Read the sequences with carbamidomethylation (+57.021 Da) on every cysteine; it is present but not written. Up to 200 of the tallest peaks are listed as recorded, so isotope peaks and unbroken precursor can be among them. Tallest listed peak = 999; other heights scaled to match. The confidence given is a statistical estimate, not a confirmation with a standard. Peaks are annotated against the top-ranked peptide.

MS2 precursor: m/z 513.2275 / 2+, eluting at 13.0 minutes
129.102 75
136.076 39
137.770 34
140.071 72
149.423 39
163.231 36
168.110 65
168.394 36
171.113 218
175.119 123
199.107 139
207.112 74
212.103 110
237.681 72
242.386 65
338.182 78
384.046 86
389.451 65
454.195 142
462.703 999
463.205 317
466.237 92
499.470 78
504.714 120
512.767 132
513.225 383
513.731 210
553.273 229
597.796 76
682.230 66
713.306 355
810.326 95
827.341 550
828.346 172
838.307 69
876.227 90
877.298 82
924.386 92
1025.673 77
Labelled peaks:
* 175.12 = y1
* 338.18 = y2
* 466.24 = y3
* 553.27 = y4
* 713.31 = y5
* 827.34 = y6
* 924.39 = y7
* 462.70 = y7^2
* 199.11 = b2
* 810.33 = y6-17
* 454.20 = y7-17^2
* 171.11 = a2
* 504.71 = precursor-17^2
* 513.23 = precursor^2
* 212.10 = internal PN
* 136.08 = imm(Y)
* 463.21 = y7^2 iso1
* 828.35 = y6 iso1
Proposed peptide: TPNCSQYR (prob. 0.99)
Precursor error: +0.8 ppm
Intensity explained: 73%
Bond coverage: 7 of 7
Order not fixed by the main ion series: none

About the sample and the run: The sample: run type: standard. MS/MS fragmentation: HCD. Material: synthetic peptides.